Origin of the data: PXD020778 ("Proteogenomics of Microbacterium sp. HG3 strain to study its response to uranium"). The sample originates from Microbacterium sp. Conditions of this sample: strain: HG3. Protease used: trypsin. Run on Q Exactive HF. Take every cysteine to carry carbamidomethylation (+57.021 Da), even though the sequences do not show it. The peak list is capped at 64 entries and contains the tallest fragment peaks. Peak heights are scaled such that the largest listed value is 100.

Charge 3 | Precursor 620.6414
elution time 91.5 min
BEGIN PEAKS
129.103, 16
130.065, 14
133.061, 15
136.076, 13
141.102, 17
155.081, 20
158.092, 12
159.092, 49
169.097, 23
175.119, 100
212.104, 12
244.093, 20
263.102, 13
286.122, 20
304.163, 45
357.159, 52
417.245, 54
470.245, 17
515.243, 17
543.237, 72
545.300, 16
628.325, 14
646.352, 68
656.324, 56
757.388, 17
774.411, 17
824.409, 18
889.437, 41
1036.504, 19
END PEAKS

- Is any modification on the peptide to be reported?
  No, none to report.

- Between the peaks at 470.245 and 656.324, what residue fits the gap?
  The spacing of 186.079 matches tryptophan (W), whose residue mass is 186.079.

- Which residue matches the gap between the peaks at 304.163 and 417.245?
  It works out to 113.082, which fits leucine or isoleucine (L/I) (residue mass 113.084).

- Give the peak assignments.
  y1 +R	175.119
y2 +E	304.163
y3 +L	417.245
y4 +Q	545.300
y5 +T	646.352
y6 +Q	774.411
y7 +D	889.437
y8 +F	1036.504
b5	470.245
b6 +W	656.324
b8 +PA	824.409
y1-17	158.092
y6-17	757.388
a6	628.325
int PA-28	141.102
int PG	155.081
int PA	169.097
int DQ	244.093
int FD	263.102
int PGM	286.122
int PGMA	357.159
int PGMAW	543.237
W immonium	159.092

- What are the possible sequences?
  IPGMAWPAFDQTQLER
Chance of being right: 0.99
Other contenders: nothing close